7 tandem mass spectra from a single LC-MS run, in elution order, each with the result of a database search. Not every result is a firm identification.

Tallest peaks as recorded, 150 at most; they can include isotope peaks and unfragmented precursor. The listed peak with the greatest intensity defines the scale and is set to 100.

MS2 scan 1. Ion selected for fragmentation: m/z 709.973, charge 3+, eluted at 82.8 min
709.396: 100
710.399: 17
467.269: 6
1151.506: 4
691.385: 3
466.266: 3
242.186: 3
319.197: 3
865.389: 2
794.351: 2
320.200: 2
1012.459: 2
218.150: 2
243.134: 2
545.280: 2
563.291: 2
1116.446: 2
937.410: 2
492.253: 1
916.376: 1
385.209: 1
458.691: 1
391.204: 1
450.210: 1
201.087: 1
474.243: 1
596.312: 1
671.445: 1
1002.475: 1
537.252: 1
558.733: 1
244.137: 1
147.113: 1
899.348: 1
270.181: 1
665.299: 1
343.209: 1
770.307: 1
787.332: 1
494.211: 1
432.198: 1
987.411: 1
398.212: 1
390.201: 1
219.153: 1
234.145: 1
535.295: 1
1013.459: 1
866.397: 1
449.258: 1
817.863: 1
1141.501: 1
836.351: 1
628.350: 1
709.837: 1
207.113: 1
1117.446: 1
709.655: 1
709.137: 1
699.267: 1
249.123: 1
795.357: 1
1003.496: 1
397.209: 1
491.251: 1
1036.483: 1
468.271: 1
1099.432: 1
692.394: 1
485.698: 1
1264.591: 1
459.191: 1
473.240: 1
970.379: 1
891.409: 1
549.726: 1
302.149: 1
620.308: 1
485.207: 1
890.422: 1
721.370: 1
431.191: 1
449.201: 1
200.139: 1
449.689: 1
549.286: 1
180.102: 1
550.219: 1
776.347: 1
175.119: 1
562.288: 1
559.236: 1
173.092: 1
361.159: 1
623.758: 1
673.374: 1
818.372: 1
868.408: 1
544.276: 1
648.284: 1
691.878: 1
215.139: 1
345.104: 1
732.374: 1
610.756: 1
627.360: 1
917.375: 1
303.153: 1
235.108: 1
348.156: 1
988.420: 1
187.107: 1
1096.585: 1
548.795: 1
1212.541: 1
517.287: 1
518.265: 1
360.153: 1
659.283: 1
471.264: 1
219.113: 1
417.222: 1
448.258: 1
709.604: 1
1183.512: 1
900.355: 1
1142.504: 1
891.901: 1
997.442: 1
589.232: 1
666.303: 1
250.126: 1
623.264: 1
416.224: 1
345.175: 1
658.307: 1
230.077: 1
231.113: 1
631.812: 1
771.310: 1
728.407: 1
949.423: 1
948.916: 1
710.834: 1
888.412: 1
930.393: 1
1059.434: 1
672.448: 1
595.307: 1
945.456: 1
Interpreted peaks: y1 +K 147.113, y2 +S 234.145, y5 +SSE 537.252, y7 +EQ 794.351, y8 +A 865.389, y9 +F 1012.459, y10 +E 1141.501, y11 +A 1212.541, y16^2+ 836.351, b7 787.332, b8 +E 916.376, b8^2+ 458.691, b9 +A 987.411, b9^2+ 494.211, b10 +E 1116.446, b10^2+ 558.733, y3-H2O 345.175, y3-H2O^2+ 173.092, y6-NH3 648.284, y7-H2O 776.347, b6-NH3 699.267, b7-NH3 770.307, b8-NH3 899.348, b8-H2O^2+ 449.689, b9-NH3 970.379, b9-H2O^2+ 485.207, b9-NH3^2+ 485.698, b10-NH3 1099.432, b10-H2O^2+ 549.726, b10-NH3^2+ 550.219, b11-H2O^2+ 623.264, b11-NH3^2+ 623.758, AEF internal 348.156, b8^2+ isotope 459.191, b10^2+ isotope 559.236, b7-NH3 isotope 771.310, y7 isotope 795.357, y8 isotope 866.397, b8-NH3 isotope 900.355, b8 isotope 917.375, b9 isotope 988.420, y9 isotope 1013.459, b10 isotope 1117.446, y10 isotope 1142.504
Peptide call: QD[Carbamidomethyl]RDSGAEAEFAEQSSESK [25%]; alternatively QDRD[Carbamidomethyl]SGAEAEFAEQSSESK [20%]; alternatively [Carbamidomethyl]-QDRDSGAEAEFAEQSSESK [10%]

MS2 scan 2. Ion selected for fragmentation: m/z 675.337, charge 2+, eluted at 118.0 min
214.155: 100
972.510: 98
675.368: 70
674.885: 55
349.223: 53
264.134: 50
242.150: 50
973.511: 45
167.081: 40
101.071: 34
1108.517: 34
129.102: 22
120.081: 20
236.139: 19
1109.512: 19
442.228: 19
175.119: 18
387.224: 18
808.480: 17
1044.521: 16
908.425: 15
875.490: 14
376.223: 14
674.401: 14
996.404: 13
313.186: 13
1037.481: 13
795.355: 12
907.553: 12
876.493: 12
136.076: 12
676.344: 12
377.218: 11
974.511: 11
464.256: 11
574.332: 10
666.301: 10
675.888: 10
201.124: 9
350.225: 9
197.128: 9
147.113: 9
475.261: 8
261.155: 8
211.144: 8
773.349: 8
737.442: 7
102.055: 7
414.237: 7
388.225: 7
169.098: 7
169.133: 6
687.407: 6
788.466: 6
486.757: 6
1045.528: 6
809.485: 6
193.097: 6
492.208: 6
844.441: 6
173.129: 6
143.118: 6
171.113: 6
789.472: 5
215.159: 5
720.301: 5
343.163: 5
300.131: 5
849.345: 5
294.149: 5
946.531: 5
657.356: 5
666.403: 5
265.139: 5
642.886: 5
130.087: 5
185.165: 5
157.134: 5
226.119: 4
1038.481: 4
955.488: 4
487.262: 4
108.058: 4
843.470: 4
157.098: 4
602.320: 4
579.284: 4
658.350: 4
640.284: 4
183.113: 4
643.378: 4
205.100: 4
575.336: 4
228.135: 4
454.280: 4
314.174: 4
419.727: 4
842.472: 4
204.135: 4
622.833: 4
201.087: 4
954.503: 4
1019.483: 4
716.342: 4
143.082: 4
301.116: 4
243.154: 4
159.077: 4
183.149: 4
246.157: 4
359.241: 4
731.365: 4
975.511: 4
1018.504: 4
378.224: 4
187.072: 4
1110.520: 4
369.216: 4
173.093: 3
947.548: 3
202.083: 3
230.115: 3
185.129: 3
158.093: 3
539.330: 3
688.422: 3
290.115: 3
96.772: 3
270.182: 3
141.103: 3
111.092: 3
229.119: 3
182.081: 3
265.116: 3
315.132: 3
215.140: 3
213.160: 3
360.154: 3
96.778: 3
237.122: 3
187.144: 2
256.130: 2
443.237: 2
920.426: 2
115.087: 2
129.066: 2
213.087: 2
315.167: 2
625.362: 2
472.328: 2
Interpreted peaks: y1 +K 147.113, y2 +M[Oxidation] 294.149, y4 +GL 464.256, y5 +D 579.284, y7 +ES 795.355, y9 +EL 1037.481, y10 +A 1108.517, b1 +[Carbamidomethyl]-A 129.066, b2 +L 242.150, b3 +A 313.186, b4 +E 442.228, y1-H2O 129.102, y1-NH3 130.087, y8-CH4SO 844.441, y10-CH4SO 1044.521, a1 101.071, a2 214.155, a4 414.237, Imm-E 102.055, a2 isotope 215.159, b2 isotope 243.154, y9 isotope 1038.481, y10-CH4SO isotope 1045.528, y10 isotope 1109.512, y10 2nd isotope 1110.520
Peptide call: [Carbamidomethyl]-ALAELESDGLM[Oxidation]K [70%]

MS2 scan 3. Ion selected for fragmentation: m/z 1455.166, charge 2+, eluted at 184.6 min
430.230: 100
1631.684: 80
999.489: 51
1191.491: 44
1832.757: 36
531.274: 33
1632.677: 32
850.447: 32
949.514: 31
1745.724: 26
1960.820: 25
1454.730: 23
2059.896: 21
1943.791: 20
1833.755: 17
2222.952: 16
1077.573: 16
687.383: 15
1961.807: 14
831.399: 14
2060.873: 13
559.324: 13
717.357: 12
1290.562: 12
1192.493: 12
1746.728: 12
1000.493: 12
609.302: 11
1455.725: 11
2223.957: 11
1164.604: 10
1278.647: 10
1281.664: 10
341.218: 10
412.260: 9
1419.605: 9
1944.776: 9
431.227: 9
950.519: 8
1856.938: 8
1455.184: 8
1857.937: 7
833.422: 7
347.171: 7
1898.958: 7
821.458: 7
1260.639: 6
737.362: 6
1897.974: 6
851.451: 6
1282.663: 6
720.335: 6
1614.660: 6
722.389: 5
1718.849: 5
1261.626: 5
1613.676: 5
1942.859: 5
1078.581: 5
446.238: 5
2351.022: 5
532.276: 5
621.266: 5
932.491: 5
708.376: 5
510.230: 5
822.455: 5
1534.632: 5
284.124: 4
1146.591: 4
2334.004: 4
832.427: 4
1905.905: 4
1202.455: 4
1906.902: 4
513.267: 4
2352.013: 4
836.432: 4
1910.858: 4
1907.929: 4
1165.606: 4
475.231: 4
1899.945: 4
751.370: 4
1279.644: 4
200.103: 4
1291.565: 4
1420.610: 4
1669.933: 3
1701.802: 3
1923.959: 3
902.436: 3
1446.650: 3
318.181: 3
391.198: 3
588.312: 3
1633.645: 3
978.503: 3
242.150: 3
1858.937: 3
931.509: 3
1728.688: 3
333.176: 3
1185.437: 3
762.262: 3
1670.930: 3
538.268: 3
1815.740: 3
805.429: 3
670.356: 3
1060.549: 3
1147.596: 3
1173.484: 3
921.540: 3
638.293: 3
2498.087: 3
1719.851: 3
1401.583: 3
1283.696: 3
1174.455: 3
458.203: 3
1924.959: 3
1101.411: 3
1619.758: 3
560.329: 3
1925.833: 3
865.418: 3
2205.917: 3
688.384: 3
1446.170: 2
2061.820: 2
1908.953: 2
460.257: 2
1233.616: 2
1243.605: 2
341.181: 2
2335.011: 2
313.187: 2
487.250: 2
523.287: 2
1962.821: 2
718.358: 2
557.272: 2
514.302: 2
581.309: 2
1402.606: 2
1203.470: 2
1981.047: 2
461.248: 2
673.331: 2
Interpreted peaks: nothing assigned
Peptide call: not identified

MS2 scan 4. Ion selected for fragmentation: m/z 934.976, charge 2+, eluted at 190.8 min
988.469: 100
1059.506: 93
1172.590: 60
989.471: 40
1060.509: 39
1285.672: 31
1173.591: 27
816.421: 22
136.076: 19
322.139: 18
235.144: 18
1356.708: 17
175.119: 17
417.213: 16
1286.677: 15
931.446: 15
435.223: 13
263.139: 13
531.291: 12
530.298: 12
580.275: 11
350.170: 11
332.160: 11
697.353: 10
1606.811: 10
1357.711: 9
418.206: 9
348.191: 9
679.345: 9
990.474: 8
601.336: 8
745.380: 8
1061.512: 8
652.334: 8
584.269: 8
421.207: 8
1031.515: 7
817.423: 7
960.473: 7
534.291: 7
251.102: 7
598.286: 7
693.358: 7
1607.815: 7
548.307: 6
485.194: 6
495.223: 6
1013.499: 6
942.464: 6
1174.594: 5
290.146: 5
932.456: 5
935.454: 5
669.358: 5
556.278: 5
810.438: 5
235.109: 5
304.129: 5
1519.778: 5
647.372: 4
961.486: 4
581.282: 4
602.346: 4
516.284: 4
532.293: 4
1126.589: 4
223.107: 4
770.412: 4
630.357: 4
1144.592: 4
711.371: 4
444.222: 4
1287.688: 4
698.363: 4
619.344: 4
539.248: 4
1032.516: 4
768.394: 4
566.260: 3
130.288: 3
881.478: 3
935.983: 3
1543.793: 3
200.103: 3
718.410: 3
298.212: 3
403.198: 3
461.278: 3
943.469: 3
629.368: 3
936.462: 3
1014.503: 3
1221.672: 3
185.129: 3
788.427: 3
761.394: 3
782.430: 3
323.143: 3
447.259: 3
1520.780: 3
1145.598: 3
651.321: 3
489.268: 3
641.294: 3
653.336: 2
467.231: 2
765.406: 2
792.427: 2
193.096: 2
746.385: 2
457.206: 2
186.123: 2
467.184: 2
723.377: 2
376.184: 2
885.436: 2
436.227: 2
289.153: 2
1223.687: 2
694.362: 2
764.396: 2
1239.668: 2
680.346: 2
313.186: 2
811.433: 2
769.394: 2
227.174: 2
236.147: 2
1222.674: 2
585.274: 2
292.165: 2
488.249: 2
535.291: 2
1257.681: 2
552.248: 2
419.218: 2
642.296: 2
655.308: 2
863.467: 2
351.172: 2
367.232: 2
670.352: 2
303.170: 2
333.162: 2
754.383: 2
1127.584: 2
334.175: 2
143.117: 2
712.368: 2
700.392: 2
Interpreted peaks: y1 +R 175.119, y2 +D 290.146, y3 +Q 418.206, y4 +L 531.291, y5 +V 630.357, y6 +S[Formyl] 745.380, y7 +A 816.421, y8 +D 931.446, y9 +G 988.469, y10 +A 1059.506, y11 +L 1172.590, y12 +L 1285.672, y13 +A 1356.708, y14 +Y 1519.778, y15 +S 1606.811, b2 +YV 263.139, b3 +S 350.170, b5 +YA 584.269, b6 +L 697.353, b7 +L 810.438, b8 +A 881.478, y13-NH3^2+ 670.352, b3-H2O 332.160, b4-H2O 495.223, b5-H2O 566.260, b6-H2O 679.345, b7-H2O 792.427, b8-H2O 863.467, a2 235.144, a5 556.278, a6 669.358, AL internal 185.129, SY-CO internal 223.107, LL internal 227.174, YA internal 235.109, SY internal 251.102, ALL internal 298.212, SYA-H2O internal 304.129, SYA internal 322.139, YAL internal 348.191, VSYA internal 421.207, SYAL internal 435.223, YALL internal 461.278, Imm-Y 136.076, a2 isotope 236.147, SYA internal isotope 323.143, b3-H2O isotope 333.162, b3 isotope 351.172, SYAL internal isotope 436.227, y4 isotope 532.293, b5 isotope 585.274, b6-H2O isotope 680.346, b6 isotope 698.363, y6 isotope 746.385, y7 isotope 817.423, y8 isotope 932.456, y9 isotope 989.471, y9 2nd isotope 990.474, y10 isotope 1060.509, y10 2nd isotope 1061.512, y11 isotope 1173.591, y11 2nd isotope 1174.594, y12 isotope 1286.677, y12 2nd isotope 1287.688, y13 isotope 1357.711, y14 isotope 1520.780, y15 isotope 1607.815
Peptide call: YVSYALLAGDAS[Formyl]VLQDR [90%]
Chemical formula: C83H129N21O28
Theoretical neutral mass: 1867.9316 Da
Bonds covered: 15 of 16

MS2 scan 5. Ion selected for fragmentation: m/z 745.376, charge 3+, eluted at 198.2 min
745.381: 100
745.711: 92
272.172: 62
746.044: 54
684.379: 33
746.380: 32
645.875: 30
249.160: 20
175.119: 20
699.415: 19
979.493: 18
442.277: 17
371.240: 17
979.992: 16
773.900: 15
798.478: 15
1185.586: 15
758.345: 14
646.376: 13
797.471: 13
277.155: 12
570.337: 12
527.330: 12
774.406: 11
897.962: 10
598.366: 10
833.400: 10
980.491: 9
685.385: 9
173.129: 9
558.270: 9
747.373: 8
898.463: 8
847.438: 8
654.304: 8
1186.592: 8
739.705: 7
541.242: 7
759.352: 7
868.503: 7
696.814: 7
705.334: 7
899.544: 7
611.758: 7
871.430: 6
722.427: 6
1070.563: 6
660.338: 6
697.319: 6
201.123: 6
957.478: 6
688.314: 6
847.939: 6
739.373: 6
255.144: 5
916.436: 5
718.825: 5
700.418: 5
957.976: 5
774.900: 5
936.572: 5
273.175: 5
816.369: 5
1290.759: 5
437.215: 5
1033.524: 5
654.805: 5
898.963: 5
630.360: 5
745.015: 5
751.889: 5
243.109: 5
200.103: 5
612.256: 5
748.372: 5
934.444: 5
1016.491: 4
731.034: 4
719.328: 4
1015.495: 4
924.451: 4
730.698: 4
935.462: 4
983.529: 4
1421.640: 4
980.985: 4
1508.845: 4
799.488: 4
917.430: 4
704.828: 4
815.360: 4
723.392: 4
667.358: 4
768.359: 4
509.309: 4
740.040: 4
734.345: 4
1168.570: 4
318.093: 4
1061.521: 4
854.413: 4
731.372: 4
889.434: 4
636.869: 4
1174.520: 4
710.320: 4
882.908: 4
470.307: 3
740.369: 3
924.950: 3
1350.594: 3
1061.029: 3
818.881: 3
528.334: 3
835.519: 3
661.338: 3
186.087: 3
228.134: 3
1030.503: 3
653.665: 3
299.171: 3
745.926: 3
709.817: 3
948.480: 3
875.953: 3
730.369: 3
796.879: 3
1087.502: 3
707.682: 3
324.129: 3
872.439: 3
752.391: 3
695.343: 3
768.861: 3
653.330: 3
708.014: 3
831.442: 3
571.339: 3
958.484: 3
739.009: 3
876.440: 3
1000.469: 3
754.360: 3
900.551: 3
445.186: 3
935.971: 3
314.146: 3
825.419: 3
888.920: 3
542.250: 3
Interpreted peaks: y1 +R 175.119, y4 +PVV 470.307, y5 +G 527.330, y6 +A 598.366, y7 +T 699.415, y8 +V 798.478, y9 +T 899.544, y15^2+ 773.900, y16^2+ +F 847.438, y17^2+ +T 897.962, y18^2+ +Y 979.493, y18^3+ 653.330, y19^2+ +Y 1061.029, y19^3+ 707.682, b2 +LY 277.155, y17-NH3^2+ 889.434, a2 249.160, precursor-H2O^3+ 739.373, precursor^3+ 745.381, y5 isotope 528.334, y18^3+ isotope 653.665, y7 isotope 700.418, y19^3+ isotope 708.014, precursor-H2O^3+ isotope 739.705, precursor-H2O^3+ 2nd isotope 740.040, precursor-H2O^3+ 3rd isotope 740.369, precursor^3+ isotope 745.711, precursor^3+ 2nd isotope 746.044, precursor^3+ 3rd isotope 746.380, y15^2+ isotope 774.406, y8 isotope 799.488, y16^2+ isotope 847.939, y17^2+ isotope 898.463, y17^2+ 2nd isotope 898.963, y9 isotope 900.551, y18^2+ isotope 979.992, y18^2+ 2nd isotope 980.491, y18^2+ 3rd isotope 980.985, y19^2+ isotope 1061.521
Peptide call: LYYTFPVGENLTVTAGPVVR with a calcium ion in place of two protons (+37.947 Da); the site is not settled [90%]

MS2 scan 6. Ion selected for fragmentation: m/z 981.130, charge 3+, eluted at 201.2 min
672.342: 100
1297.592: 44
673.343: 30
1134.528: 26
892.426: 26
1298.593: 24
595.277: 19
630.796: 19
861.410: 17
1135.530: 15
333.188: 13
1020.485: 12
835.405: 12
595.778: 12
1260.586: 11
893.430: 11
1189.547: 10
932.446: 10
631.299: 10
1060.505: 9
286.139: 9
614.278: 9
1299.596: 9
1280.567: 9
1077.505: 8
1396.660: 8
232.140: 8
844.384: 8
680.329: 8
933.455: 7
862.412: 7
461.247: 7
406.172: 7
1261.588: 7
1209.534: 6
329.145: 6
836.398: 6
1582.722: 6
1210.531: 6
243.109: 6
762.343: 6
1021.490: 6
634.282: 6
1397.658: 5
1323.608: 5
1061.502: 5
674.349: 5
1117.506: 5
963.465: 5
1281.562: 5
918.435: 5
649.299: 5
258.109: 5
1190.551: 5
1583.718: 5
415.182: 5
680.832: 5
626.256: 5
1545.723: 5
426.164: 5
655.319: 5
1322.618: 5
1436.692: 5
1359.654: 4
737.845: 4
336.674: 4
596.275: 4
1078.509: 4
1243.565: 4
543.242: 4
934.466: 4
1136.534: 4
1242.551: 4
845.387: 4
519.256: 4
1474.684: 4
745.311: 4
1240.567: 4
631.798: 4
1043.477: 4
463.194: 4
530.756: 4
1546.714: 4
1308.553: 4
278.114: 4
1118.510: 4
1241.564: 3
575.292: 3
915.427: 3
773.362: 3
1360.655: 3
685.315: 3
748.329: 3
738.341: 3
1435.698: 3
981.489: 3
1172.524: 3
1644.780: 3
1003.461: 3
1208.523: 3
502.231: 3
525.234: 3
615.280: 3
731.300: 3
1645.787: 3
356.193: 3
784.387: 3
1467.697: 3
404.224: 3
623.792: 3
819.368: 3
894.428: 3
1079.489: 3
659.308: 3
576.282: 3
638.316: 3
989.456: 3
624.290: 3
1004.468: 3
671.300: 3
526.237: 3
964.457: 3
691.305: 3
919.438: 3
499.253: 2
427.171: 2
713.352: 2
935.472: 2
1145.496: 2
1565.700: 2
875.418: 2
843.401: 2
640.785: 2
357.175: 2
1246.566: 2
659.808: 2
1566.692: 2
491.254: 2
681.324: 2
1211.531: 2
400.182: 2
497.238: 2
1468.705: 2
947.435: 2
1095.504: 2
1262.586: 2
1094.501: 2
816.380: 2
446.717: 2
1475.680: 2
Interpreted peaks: nothing assigned
Peptide call: unknown

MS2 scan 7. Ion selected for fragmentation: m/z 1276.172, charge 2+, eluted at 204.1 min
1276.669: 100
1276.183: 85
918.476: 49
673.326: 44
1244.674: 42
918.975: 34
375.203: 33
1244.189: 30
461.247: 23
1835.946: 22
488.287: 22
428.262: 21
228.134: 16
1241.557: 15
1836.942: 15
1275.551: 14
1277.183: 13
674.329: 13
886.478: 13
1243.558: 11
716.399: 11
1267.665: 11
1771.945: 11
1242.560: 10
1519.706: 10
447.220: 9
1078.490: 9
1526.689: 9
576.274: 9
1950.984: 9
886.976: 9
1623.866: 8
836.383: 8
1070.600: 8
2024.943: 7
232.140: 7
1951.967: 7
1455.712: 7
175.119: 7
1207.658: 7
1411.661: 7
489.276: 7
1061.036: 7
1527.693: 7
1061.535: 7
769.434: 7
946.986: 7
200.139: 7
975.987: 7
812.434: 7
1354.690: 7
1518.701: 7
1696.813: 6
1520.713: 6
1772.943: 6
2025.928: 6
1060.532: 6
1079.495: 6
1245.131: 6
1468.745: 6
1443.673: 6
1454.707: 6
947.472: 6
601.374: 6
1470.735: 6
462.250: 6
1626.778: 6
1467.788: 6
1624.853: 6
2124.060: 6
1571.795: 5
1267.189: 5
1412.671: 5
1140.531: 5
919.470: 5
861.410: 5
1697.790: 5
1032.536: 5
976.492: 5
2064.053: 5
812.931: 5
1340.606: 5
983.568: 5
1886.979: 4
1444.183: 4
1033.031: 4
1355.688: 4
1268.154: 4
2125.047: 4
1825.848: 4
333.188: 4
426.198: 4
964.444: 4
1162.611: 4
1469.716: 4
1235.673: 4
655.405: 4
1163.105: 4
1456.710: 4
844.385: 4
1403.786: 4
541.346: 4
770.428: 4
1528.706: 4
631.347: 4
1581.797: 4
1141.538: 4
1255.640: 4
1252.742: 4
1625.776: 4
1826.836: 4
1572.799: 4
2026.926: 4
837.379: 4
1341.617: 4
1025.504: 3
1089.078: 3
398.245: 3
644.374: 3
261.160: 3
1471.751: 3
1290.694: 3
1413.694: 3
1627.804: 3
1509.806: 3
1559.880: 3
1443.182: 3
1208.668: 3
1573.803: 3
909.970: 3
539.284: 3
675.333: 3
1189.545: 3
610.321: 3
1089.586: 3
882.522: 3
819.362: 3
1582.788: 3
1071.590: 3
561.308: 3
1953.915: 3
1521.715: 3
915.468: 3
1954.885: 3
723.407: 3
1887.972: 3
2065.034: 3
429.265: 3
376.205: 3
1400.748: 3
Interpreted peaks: y1 +R 175.119, y2 +G 232.140, y4 +PV 428.262, y5 +L 541.346, y7 +NN 769.434, y8 +I 882.522, y9 +T 983.568, y10 +S 1070.600, y11 +H 1207.658, y12 +M[Oxidation] 1354.690, y13 +I 1467.788, y15 +GV 1623.866, y15^2+ 812.434, y17 +PD 1835.946, y17^2+ 918.476, y18 +D 1950.984, y18^2+ 975.987, y19 +I 2064.053, y19^2+ 1032.536, y20^2+ +I 1089.078, y21^2+ +F 1162.611, b2 +[Carbamidomethyl]-GL 228.134, b3 +F 375.203, b4 +I 488.287, b5 +I 601.374, b6 +D 716.399, b19 2124.060, y12-CH4SO 1290.694, y13-CH4SO 1403.786, y17-CH4SO 1771.945, y17-CH4SO^2+ 886.478, y18-CH4SO 1886.979, a2 200.139, precursor-NH3^2+ 1267.665, b3 isotope 376.205, y4 isotope 429.265, y15^2+ isotope 812.931, y17-CH4SO^2+ isotope 886.976, y17^2+ isotope 918.975, y17^2+ 2nd isotope 919.470, y18^2+ isotope 976.492, y19^2+ isotope 1033.031, y20^2+ isotope 1089.586, y21^2+ isotope 1163.105, y11 isotope 1208.668, y12 isotope 1355.688, y17-CH4SO isotope 1772.943, y17 isotope 1836.942, y18-CH4SO isotope 1887.972, b19 isotope 2125.047
Peptide call: [Carbamidomethyl]-GLFIIDPDGVIM[Oxidation]HSTINNLPVGR [75%]

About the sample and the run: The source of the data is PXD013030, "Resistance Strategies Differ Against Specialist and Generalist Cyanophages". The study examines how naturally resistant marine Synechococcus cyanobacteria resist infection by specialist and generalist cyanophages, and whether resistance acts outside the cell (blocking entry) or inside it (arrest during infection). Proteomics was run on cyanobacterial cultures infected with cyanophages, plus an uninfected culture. The protease used was trypsin. Peptides were fragmented with HCD and the spectra were recorded on Q Exactive.